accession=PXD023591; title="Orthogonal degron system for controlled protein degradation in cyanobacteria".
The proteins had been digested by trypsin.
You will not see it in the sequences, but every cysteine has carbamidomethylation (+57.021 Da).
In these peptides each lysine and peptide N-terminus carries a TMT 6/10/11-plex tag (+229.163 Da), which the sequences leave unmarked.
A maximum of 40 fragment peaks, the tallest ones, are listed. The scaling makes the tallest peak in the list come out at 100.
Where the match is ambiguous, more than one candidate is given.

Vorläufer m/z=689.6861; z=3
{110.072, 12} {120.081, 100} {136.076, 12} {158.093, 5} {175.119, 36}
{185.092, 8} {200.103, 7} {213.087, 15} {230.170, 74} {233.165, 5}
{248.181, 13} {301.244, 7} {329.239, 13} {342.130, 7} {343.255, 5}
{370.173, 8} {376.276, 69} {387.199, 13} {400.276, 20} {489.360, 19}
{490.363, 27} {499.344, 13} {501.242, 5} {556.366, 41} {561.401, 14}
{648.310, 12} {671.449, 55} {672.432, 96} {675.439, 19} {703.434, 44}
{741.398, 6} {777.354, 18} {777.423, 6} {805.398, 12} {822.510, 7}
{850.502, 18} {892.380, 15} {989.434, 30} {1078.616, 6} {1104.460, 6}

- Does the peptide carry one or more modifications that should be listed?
  None.

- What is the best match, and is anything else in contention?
    VAVGFFLDPDEFNPDR [very high, 99%]

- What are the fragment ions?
  120.081: Imm-F; 158.093: y1-NH3; 175.119: y1; 185.092: DP-CO internal; 213.087: DP internal; 230.170: cleaved tag; 301.244: a1; 329.239: b1; 342.130: PDE internal; 370.173: y3-NH3; 387.199: y3; 400.276: b2; 499.344: b3; 501.242: y4; 556.366: b4; 648.310: y5; 675.439: a5; 703.434: b5; 777.354: y6; 822.510: a6; 850.502: b6; 892.380: y7; 989.434: y8; 1078.616: b8; 1104.460: y9

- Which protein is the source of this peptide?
  SynR (synR, Q31KD0), residues 281 to 296.

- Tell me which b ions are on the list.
  b1, b2, b3, b4, b5, b6 and b8.

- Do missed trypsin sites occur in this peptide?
  Count: 0.

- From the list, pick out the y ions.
  y1, y3, y4, y5, y6, y7, y8 and y9.